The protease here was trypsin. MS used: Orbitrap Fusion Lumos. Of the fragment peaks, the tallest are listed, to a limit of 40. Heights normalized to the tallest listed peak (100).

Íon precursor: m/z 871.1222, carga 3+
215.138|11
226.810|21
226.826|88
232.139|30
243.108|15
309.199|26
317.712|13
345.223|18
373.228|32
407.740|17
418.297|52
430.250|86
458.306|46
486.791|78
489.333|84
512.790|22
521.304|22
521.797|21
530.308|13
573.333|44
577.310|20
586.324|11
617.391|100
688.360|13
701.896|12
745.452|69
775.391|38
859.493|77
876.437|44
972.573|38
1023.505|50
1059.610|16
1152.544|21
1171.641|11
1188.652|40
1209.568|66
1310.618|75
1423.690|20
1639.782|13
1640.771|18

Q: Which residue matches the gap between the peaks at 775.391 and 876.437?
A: The gap equals 101.046 and corresponds to threonine (T), which has a residue mass of 101.048.

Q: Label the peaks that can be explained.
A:
ion	m/z
y2 +GR	232.139
y3 +L	345.223
y4 +L	458.306
y5 +D	573.333
y6 +D	688.360
y7 +S	775.391
y8 +T	876.437
y9 +F	1023.505
y10 +E	1152.544
y11 +G	1209.568
y12 +T	1310.618
y13 +I	1423.690
y15 +SE	1639.782
b1 +[TMTpro]-L	418.297
b2 +A	489.333
b3 +Q	617.391
b4 +Q	745.452
b5 +N	859.493
b6 +L	972.573
b7 +S	1059.610
b8 +E	1188.652
internal IT	215.138
internal QN	243.108

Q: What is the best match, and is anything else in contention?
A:
  [TMTpro]-LAQQNLSEITGEFTSDDLLGR - confident